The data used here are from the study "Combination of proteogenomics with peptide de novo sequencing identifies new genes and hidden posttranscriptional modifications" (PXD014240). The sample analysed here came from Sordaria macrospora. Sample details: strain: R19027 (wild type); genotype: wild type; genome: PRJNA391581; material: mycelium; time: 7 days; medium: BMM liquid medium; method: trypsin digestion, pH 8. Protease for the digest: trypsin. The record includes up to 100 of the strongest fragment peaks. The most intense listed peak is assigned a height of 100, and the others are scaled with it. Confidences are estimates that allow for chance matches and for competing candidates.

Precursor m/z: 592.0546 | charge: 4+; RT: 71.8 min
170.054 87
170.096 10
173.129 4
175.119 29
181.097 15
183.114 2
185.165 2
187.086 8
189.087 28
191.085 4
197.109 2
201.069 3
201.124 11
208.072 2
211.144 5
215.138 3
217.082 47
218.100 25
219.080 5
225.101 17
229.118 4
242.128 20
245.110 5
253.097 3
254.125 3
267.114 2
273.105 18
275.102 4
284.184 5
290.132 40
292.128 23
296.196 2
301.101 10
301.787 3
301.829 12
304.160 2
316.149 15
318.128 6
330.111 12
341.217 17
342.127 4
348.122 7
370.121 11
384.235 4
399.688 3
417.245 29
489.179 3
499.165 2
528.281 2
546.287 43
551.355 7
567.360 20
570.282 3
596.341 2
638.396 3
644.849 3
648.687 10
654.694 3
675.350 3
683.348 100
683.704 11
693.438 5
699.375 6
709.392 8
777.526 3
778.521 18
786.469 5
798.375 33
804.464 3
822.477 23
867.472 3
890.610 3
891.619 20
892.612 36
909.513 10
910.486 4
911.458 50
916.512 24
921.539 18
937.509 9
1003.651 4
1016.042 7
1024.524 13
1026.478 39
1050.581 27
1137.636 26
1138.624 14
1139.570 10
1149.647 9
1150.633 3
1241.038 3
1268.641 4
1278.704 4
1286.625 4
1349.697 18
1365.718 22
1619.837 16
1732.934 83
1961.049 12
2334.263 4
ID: WMSEVLNRPLIDLDHELER (99%)
Modified residues: none
Calculated mass: 2364.1896 Da
Backbone bonds with an ion: 15 of 18
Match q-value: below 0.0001
Protein: Pentafunctional AROM polypeptide (SMACR_02366, A0A8S8ZL03)
Organism: Sordaria macrospora
Peak assignments: 683.35 [y5], 1732.93 [y14], 911.46 [y7], 217.08 [int. SE], 546.29 [y4], 290.13 [a2], 1026.48 [y8], 798.38 [y6], 417.25 [y3], 175.12 [y1], 189.09 [int. SE-CO], 916.51 [y15^2], 1349.70 [y11], 1619.84 [y13], 316.15 [int. SEV], 1024.52 [y17^2], 1961.05 [y16], 330.11 [int. MSE-H2O], 201.12 [int. EV-CO], 1139.57 [y9], 1016.04 [y17-NH3^2], 348.12 [int. MSE], 318.13 [b2], 211.14 [int. PL], 219.08 [int. MS], 384.24 [int. LNR], 191.09 [int. MS-CO], 229.12 [int. EV], 570.28 [y9^2], 399.69 [y6^2], 675.35 [y11^2], 201.07 [int. MS-H2O], 528.28 [y4-H2O], 304.16 [y2]
Likely interfering peptide: YQILLPLPPK (2+, m/z 591.37): 292.13 [b2], 341.22 [y3], 551.36 [y5], 777.53 [y7], 890.61 [y8]